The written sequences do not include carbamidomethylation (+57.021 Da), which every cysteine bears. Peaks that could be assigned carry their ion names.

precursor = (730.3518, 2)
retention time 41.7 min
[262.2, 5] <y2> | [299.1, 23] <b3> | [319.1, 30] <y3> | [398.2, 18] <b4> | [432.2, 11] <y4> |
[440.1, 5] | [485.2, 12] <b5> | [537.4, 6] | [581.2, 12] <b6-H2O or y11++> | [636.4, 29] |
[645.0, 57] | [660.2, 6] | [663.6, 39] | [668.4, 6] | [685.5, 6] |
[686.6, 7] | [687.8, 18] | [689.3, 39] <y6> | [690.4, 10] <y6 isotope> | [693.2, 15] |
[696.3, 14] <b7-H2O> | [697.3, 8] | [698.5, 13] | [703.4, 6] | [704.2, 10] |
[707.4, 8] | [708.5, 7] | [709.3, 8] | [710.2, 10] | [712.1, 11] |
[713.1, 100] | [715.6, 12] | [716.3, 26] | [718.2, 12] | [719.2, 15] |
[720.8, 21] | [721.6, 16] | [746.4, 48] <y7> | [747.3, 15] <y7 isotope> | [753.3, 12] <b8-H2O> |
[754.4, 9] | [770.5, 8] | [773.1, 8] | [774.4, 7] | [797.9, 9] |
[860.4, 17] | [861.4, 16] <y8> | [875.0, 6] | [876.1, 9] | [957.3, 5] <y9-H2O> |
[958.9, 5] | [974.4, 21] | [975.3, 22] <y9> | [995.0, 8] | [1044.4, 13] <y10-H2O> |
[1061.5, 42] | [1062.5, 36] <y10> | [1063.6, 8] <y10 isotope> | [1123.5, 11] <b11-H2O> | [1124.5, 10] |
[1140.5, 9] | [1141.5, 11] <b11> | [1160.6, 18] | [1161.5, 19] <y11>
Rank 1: GIQVSNN(deam)GPCLGSR
Certainty: 0.75
Other possibilities: GIQVSN(deam)NGPCLGSR (0.15)
From protein: Long-chain-fatty-acid--CoA ligase 1 (Acsl1, P41216); Protein's organism: Mus musculus; Measured neutral mass: 1458.689 Da

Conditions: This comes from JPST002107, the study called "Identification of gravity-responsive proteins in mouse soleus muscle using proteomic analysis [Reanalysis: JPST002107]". Sample origin: Mus musculus. Sample details: strain: C57BL/6J; material: soleus muscle; treatment: hypergravity. Enzyme used for proteolysis: trypsin. The peptides were measured on LTQ Orbitrap Elite. MS2 resolution: low (0.5 m/z tolerance).